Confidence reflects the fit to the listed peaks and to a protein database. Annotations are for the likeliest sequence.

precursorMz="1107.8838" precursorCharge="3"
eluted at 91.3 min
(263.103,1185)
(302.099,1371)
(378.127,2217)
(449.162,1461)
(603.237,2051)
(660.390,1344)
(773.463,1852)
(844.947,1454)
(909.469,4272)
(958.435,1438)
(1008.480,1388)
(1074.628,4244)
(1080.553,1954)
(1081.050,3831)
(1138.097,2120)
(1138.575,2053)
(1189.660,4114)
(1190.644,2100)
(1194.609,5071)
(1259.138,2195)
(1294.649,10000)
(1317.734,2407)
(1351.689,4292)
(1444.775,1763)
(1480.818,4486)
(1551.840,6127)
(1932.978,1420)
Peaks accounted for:
y5: 660.39
y6 +I: 773.46
y9 +STL: 1074.63
y10 +D: 1189.66
y11 +K: 1317.73
y12 +Y: 1480.82
y13 +A: 1551.84
y14++ +H: 844.95
y15++ +E: 909.47
y16 +D: 1932.98
y18++ +NL: 1080.55
y20++ +LD: 1194.61
y21++ +E: 1259.14
y22++ +A: 1294.65
b6-H2O: 603.24
internal-FD: 263.10
internal-DDA: 302.10
internal-FDD: 378.13
internal-AFDD: 449.16
y18++ isotope: 1081.05
Leading candidate: TAFDDAIAELDNLDEHAYKDSTLIMQLLR
Estimated probability: 99%
Mods: none
Monoisotopic mass: 3320.6235 Da
Precursor error: +1.8 ppm
Matched intensity: 81%
Protein match: 14-3-3 domain-containing protein (DPMN_062437, A0A9D4C8W1)
Location: 193-221
Organism: Dreissena polymorpha
Precursor neutral mass: 3320.630 Da
Order not shown by the fragments: T1-I7, L10-D11, N12-L13, S21-L23, M25-R29

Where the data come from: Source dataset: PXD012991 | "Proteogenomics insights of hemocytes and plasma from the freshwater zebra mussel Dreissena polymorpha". Sample: Dreissena polymorpha. Enzymatic digestion was performed using trypsin. For these measurements the instrument was Q Exactive.